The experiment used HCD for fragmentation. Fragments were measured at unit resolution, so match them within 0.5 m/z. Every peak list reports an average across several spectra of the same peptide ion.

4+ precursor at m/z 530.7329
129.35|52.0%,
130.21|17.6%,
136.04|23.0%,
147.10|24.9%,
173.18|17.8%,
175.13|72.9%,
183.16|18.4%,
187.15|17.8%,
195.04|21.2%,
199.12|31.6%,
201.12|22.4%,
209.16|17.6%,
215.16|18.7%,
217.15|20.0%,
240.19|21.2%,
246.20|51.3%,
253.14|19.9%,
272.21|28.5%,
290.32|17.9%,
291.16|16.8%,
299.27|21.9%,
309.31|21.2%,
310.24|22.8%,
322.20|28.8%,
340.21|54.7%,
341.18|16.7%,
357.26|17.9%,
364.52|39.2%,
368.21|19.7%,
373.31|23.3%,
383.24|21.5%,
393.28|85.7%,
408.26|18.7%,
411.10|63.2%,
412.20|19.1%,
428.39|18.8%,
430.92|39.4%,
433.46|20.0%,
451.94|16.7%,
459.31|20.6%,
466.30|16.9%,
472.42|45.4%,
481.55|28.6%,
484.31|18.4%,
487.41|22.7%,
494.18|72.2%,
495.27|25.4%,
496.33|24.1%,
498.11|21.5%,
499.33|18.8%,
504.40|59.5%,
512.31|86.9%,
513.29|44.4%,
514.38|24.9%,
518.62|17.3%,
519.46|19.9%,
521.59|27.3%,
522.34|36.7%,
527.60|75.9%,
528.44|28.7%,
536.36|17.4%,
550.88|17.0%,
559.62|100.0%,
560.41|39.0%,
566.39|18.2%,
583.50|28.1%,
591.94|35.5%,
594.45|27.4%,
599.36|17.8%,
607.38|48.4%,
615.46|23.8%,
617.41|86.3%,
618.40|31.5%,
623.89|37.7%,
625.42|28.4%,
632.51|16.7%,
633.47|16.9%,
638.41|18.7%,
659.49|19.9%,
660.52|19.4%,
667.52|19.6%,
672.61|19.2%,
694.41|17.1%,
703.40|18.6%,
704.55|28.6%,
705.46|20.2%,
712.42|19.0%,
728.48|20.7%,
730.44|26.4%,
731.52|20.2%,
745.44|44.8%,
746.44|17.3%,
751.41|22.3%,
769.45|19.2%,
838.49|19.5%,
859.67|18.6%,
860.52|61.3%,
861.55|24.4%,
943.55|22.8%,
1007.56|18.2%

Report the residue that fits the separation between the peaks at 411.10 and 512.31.
Gap 101.21: threonine (T), residue mass 101.05.

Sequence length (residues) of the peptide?
Residues: 19.

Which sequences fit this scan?
SDHATLSGSEQM[+15.9949]DQSHFAR
Estimated probability: 0.99

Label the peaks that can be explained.
y2 at 246.20, y3 at 393.28, y5 at 617.41, y6 at 745.44, y7 at 860.52, y7^2 at 430.92, y8 at 1007.56, y8^2 at 504.40, b3 at 340.21, b4 at 411.10, b5 at 512.31, b6 at 625.42, b7 at 712.42, b8 at 769.45, y5-H2O at 599.36, b3-H2O at 322.20, b6-H2O at 607.38, b7-H2O at 694.41, b8-H2O at 751.41, a4 at 383.24, y1 or a2 at 175.13, a5 or b10-H2O^2 at 484.31, b4+i at 412.20, y5+i at 618.40, y6+i at 746.44, y7+i at 861.55

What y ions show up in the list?
y2, y3, y5, y6, y7 and y8.